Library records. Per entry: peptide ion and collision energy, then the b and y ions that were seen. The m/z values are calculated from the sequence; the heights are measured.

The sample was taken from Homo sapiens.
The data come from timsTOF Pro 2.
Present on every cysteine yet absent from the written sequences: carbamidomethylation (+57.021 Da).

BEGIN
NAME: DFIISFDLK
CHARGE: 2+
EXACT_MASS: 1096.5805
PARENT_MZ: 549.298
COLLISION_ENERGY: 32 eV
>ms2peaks
260.197; 3333 [y2] | 263.103; 6904 [b2] | 375.224; 8931 [y3] | 376.187; 8569 [b3] |
522.292; 6904 [y4] | 576.303; 3928 [b5] | 609.324; 6665 [y5] | 722.408; 6191 [y6] |
835.492; 10000 [y7]
END

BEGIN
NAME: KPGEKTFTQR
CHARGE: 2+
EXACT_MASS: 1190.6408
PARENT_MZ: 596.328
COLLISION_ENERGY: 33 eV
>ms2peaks
226.155; 2856 [b2] | 303.178; 2380 [y2] | 404.225; 1031 [y3] | 412.219; 873 [b4] |
540.314; 5396 [b5] | 551.294; 7935 [y4] | 652.341; 4365 [y5] | 780.436; 6748 [y6] |
909.479; 9048 [y7] | 966.500; 7700 [y8] | 1017.536; 4524 [b9] | 1063.553; 10000 [y9]
END

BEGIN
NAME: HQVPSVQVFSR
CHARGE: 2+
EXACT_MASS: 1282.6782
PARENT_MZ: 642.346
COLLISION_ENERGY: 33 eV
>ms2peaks
266.125; 6323 [b2] | 365.193; 5884 [b3] | 409.219; 5146 [y3] | 508.288; 6177 [y4] |
636.346; 10000 [y5] | 648.346; 1471 [b6] | 735.415; 6323 [y6] | 776.405; 4119 [b7] |
919.500; 8384 [y8] | 1018.568; 4265 [y9] | 1146.627; 4119 [y10]
END

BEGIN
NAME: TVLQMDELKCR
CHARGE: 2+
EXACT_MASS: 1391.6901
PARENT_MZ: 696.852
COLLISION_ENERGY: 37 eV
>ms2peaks
201.123; 10000 [b2] | 335.150; 2000 [y2] | 442.266; 8545 [b4] | 463.245; 4182 [y3] |
573.307; 4546 [b5] | 576.329; 9092 [y4] | 705.371; 6362 [y5] | 820.398; 4910 [y6] |
951.439; 6362 [y7] | 1079.497; 3635 [y8] | 1192.581; 7090 [y9]
END

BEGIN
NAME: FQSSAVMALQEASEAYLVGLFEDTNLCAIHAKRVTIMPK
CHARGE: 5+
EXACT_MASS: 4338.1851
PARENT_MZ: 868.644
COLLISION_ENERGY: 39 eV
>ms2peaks
244.166; 764 [y2] | 276.134; 764 [b2] | 363.166; 3970 [b3] | 521.235; 4199 [b5] |
589.338; 5112 [y5] | 590.853; 3665 [y10++] | 620.304; 1527 [b6] | 751.344; 1832 [b7] |
822.381; 764 [b8] | 927.016; 3130 [y16++] | 984.530; 3740 [y17++] | 1049.051; 10000 [y18++] |
1122.585; 2290 [y19++] | 1179.127; 2976 [y20++] | 1180.698; 840 [y10] | 1192.567; 3206 [b11] |
1207.638; 3130 [y21++] | 1257.172; 1908 [y22++] | 1313.714; 992 [y23++] | 1364.819; 1145 [y12] |
1395.246; 3665 [y24++] | 1638.841; 4885 [y29++]
END

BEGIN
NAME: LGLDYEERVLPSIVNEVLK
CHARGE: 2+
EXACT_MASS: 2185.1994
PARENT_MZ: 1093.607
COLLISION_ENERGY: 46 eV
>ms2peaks
260.197; 10000 [y2] | 359.265; 4424 [y3] | 602.351; 2115 [y5] | 701.419; 8462 [y6] |
998.588; 5386 [y9] | 1111.672; 2500 [y10] | 1188.626; 4038 [b10] | 1372.711; 7114 [b12]
END

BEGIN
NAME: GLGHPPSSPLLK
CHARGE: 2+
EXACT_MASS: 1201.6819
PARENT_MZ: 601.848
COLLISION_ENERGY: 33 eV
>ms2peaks
365.193; 3696 [b4] | 373.281; 1848 [y3] | 462.246; 840 [b5] | 470.334; 3696 [y4] |
557.366; 4790 [y5] | 644.398; 2354 [y6] | 646.331; 3613 [b7] | 733.363; 924 [b8] |
741.451; 2942 [y7] | 838.503; 10000 [y8] | 943.500; 3696 [b10] | 1032.584; 2185 [y10] |
1056.584; 2017 [b11]
END

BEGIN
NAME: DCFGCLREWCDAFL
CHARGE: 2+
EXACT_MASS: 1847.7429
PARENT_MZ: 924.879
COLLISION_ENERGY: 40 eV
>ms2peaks
276.065; 9116 [b2] | 279.170; 10000 [y2] | 423.133; 8481 [b3] | 625.265; 9873 [y5] |
640.185; 3164 [b5] | 811.344; 6582 [y6] | 909.371; 4050 [b7] | 1038.413; 1772 [b8] |
1096.488; 1266 [y8] | 1209.572; 1393 [y9] | 1224.492; 3923 [b9] | 1384.523; 4431 [b10] |
1426.624; 2786 [y11] | 1499.550; 1393 [b11] | 1570.587; 3164 [b12] | 1573.693; 5063 [y12]
END

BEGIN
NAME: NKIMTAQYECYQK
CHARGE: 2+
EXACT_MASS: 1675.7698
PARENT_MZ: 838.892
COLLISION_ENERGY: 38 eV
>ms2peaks
243.145; 8481 [b2] | 356.229; 5190 [b3] | 487.270; 10000 [b4] | 588.317; 3545 [b5] |
598.265; 6201 [y4] | 659.354; 5825 [b6] | 727.308; 2659 [y5] | 787.413; 2786 [b7] |
890.371; 3923 [y6] | 1018.430; 2913 [y7] | 1079.519; 1519 [b9] | 1089.467; 1519 [y8] |
1190.515; 6201 [y9] | 1321.555; 1266 [y10] | 1402.613; 1393 [b11] | 1434.639; 3418 [y11]
END

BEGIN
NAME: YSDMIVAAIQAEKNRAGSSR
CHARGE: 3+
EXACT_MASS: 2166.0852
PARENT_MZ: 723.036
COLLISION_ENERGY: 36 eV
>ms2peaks
366.130; 9893 [b3] | 406.204; 4456 [y4] | 438.244; 3479 [y8++] | 477.242; 2827 [y5] |
497.170; 6304 [b4] | 602.313; 4021 [y11++] | 610.254; 2717 [b5] | 633.343; 4238 [y6] |
658.855; 8589 [y12++] | 694.374; 10000 [y13++] | 729.892; 8804 [y14++] | 779.426; 7280 [y15++] |
835.968; 5327 [y16++] | 901.489; 2500 [y17++] | 959.002; 6631 [y18++] | 1002.518; 6304 [y19++] |
1004.523; 7500 [y9]
END

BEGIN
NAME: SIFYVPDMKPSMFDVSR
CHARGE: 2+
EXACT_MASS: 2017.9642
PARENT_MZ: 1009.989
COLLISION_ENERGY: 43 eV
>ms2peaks
348.192; 7720 [b3] | 361.219; 4385 [y3] | 476.246; 1754 [y4] | 511.255; 8423 [b4] |
610.324; 8247 [b5] | 707.376; 5967 [b6] | 938.440; 4736 [y8] | 953.444; 3860 [b8] |
1066.535; 6841 [y9] | 1197.575; 2632 [y10] | 1312.602; 7544 [y11] | 1409.655; 10000 [y12] |
1508.724; 1930 [y13] | 1658.759; 3508 [b14] | 1671.787; 7544 [y14]
END

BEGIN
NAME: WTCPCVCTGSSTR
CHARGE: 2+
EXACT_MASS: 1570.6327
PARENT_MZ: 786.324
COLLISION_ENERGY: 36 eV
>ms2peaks
276.167; 3049 [y2] | 288.134; 5107 [b2] | 363.199; 3262 [y3] | 448.165; 6240 [b3] |
450.231; 2411 [y4] | 507.252; 7236 [y5] | 545.218; 851 [b4] | 608.300; 1560 [y6] |
705.248; 780 [b5] | 768.331; 8228 [y7] | 804.317; 780 [b6] | 867.399; 4114 [y8] |
1027.430; 4468 [y9] | 1124.482; 10000 [y10] | 1284.513; 3403 [y11] | 1385.561; 1631 [y12]
END